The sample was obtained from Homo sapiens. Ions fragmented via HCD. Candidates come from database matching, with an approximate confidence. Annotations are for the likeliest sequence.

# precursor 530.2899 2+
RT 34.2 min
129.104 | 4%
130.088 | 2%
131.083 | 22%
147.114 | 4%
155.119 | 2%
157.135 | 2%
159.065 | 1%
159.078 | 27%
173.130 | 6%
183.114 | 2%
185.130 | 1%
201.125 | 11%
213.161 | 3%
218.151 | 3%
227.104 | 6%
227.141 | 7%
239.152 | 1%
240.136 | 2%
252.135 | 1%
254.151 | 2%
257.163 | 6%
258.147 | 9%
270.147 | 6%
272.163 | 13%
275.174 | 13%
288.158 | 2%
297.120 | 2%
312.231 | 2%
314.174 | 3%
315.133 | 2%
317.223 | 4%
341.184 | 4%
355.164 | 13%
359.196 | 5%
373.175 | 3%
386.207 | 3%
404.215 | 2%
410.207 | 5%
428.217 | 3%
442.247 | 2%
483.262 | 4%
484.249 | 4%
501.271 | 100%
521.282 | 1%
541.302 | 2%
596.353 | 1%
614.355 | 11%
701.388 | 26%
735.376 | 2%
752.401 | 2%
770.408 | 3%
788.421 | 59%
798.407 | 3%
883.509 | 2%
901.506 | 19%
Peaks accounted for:
129.104  y1-H2O
130.088  y1-NH3
131.083  a2
147.114  y1
157.135  internal AL-CO
159.078  b2
173.130  internal LS-CO
183.114  internal LS-H2O
185.130  internal AL
201.125  internal LS
227.104  internal PE
254.151  b3-H2O
257.163  y2-H2O
258.147  y2-NH3
270.147  internal LSS-H2O
272.163  b3
275.174  y2
288.158  internal LSS
341.184  b4-H2O
355.164  internal PEQ
359.196  b4
386.207  y3-H2O
404.215  y3
428.217  b5-H2O
442.247  y8-H2O++
483.262  y4-H2O
484.249  y4-NH3
501.271  y4
521.282  prec-H2O++
541.302  b6-H2O
614.355  y5
701.388  y6
770.408  y7-H2O
788.421  y7
901.506  y8
Putative peptide: SALSSIPEQK (99%)
Mods: none
Theoretical neutral mass: 1058.5608 Da
Mass error: +4.2 ppm
Backbone bonds with an ion: 8 of 9
Species: Homo sapiens
Precursor neutral mass: 1058.565 Da
Order not fixed by the main ion series: S1-A2